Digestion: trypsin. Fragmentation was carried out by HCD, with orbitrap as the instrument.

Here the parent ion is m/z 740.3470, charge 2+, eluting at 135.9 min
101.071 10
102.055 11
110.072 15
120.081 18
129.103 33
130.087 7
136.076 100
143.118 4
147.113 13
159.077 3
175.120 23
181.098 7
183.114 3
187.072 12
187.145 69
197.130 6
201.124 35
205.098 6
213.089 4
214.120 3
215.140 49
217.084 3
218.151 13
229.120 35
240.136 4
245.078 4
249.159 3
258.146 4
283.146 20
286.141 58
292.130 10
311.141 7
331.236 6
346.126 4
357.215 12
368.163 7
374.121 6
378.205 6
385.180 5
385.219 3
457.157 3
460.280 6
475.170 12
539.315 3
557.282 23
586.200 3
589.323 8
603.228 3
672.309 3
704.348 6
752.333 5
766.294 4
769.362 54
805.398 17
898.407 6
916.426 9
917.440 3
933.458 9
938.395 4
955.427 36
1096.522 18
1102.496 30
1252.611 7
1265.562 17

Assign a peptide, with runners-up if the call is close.
TLYFGEPDSTGHR
Estimated probability: 99%
Other candidates: none found

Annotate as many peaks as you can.
y1 175.120
y5 557.282
y6 672.309
y7 769.362
y8 898.407
y9 955.427
y10 1102.496
y11 1265.562
b2 215.140
b3 378.205
y7-NH3 752.333
y9-NH3 938.395
b2-H2O 197.130
a2 187.145
int. TG 159.077
int. GE 187.072
int. FG 205.098
int. PD 213.089
int. YF-CO 283.146
int. YF 311.141
int. YFG 368.163
immonium E 102.055
immonium H 110.072
immonium F 120.081
immonium Y 136.076

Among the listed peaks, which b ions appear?
b2 and b3.